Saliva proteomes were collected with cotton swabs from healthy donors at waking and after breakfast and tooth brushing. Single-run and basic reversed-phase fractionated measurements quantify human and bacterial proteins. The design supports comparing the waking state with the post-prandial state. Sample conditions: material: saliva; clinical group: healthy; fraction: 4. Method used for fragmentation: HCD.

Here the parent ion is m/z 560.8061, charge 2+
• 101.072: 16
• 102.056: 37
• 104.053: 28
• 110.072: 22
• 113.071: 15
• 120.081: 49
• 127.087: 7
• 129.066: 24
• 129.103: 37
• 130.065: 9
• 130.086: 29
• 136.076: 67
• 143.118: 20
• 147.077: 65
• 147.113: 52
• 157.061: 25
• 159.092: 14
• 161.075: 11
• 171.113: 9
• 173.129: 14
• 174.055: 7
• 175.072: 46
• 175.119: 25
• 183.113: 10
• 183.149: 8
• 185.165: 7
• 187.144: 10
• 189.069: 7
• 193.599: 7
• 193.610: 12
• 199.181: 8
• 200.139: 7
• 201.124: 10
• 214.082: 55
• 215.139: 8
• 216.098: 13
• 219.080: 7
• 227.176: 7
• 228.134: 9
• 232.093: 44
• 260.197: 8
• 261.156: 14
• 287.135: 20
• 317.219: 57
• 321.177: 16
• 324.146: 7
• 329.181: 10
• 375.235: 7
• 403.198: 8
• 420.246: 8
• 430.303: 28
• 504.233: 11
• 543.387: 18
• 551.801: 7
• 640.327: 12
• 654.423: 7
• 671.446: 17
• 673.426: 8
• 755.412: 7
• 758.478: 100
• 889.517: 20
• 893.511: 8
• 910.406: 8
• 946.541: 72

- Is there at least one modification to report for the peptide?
  No modification to report.

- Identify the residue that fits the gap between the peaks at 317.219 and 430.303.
  The spacing comes out at 113.084. That corresponds to leucine or isoleucine (L/I), residue mass 113.084.

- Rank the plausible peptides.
  SSGMSQLIGLK (prob. 0.99)

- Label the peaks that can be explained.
  101.072: imm Q, 104.053: imm M, 129.103: y1-H2O, 130.086: y1-NH3, 143.118: int. IG-CO, 147.077: a2, 147.113: y1, 157.061: b2-H2O, 161.075: int. GM-CO, 171.113: int. IG, 175.072: b2, 189.069: int. GM, 199.181: int. LI-CO, 214.082: b3-H2O, 216.098: int. SQ, 219.080: int. MS, 227.176: int. LI, 232.093: b3, 260.197: y2, 317.219: y3, 329.181: int. SQL, 430.303: y4, 543.387: y5, 551.801: p-H2O 2+, 654.423: y6-NH3, 671.446: y6, 758.478: y7, 889.517: y8, 946.541: y9

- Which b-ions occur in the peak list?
  b2 and b3.

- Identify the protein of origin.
  Plakophilin-1 (PKP1, Q13835), residues 583 to 593.